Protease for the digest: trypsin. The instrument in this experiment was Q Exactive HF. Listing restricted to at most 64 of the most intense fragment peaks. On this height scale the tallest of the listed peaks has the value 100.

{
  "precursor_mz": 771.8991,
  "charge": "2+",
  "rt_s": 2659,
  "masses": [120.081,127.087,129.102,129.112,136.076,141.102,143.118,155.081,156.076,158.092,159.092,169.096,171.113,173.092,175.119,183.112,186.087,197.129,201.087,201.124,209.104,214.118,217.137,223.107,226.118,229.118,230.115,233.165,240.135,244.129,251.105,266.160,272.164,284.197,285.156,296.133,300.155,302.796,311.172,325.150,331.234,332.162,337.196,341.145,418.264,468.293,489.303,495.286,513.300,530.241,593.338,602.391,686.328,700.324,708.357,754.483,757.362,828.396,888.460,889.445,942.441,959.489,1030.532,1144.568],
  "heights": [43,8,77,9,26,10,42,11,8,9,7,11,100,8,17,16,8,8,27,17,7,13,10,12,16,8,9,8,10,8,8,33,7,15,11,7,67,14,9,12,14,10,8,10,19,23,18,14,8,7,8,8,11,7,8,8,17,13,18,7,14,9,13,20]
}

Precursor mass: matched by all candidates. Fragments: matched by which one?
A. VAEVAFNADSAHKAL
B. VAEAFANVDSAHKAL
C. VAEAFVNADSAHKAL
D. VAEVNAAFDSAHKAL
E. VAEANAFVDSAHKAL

Answer D: VAEVNAAFDSAHKAL. Per candidate, the matched b and y ions number 5 for A, 4 for B, 4 for C, 8 for D and 4 for E.

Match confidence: 99%
Assignments: 120.081: immonium F, 143.118: a2, 171.113: b2, 285.156: internal VNA, 296.133: internal SAH, 300.155: b3, 331.234: y3, 337.196: internal AHK, 468.293: y4, 888.460: y8, 959.489: y9, 1030.532: y10, 1144.568: y11